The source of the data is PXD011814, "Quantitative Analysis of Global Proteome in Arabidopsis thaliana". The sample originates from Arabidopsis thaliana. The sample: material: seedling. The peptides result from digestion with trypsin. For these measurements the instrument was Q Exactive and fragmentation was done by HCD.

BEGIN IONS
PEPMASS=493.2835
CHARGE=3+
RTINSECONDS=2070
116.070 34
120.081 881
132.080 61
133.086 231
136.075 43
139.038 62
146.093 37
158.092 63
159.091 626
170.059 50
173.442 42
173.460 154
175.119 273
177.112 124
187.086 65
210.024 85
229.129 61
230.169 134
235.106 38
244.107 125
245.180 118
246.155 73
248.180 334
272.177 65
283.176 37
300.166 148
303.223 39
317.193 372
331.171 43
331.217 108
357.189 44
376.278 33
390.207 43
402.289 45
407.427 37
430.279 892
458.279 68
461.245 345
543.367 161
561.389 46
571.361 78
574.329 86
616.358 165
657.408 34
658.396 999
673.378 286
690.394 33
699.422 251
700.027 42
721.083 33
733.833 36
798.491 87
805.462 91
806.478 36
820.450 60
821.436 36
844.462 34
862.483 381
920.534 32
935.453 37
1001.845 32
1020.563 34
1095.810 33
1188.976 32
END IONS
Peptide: (+229.16)-TVLDFGWIAAR
Chance of being right: 99%
Chemical formula: C67[13C]4H109N16[15N]O17; Share of listed intensity explained: 66%; Cleavages seen: 9 of 10; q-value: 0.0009; Observed mass: 1476.829 Da; Order not fixed by the main ion series: W7-I8
Fragment matches: 175.119 is y1, 246.155 is y2, 317.193 is y3, 616.358 is y5, 673.378 is y6, 820.450 is y7, 331.217 is b1, 430.279 is b2, 543.367 is b3, 658.396 is b4, 805.462 is b5, 862.483 is b6, 158.092 is y1-NH3, 229.129 is y2-NH3, 300.166 is y3-NH3, 844.462 is b6-H2O, 303.223 is a1, 402.289 is a2, 244.107 is int(GW), 357.189 is int(GWI), 120.081 is imm. F, 159.091 is imm. W, 230.169 is intact tag